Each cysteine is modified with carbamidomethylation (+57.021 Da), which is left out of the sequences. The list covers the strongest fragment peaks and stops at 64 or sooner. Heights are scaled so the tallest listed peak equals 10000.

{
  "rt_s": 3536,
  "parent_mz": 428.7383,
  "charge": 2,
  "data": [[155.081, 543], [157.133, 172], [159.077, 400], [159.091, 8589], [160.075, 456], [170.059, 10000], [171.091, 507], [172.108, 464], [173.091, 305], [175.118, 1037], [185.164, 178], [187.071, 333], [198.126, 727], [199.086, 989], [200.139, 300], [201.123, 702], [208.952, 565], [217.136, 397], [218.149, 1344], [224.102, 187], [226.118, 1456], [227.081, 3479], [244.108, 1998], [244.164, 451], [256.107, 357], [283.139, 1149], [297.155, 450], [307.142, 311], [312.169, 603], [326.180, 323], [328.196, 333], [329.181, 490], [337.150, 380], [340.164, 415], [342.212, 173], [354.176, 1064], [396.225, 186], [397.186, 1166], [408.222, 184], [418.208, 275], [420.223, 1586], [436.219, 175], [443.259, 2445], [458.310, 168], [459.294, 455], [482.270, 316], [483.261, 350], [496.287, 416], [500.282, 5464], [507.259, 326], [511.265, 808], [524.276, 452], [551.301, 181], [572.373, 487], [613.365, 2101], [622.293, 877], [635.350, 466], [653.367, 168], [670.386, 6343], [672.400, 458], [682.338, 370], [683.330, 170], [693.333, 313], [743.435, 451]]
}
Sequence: WGLGPQAK
Conf.: firm
Close rivals: none in contention
Formula: C40H61N11O10
Precursor error: +2.1 ppm
Residues whose order the peaks leave open: A7-K8
Fragment ions:
internal GP: 155.081
imm W: 159.091
y2-H2O: 200.139
y2-NH3: 201.123
y2: 218.149
internal PQ: 226.118
b2: 244.108
internal GPQ: 283.139
internal PQA: 297.155
y3-H2O: 328.196
y3-NH3: 329.181
internal GPQA: 354.176
internal LGPQ: 396.225
prec-NH3++: 420.223
y4: 443.259
y5: 500.282
b5: 511.265
y6: 613.365
b6-NH3: 622.293
y7: 670.386
b7-NH3: 693.333

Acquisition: Enzyme: trypsin. Mass spectrometer Q Exactive, fragmentation HCD.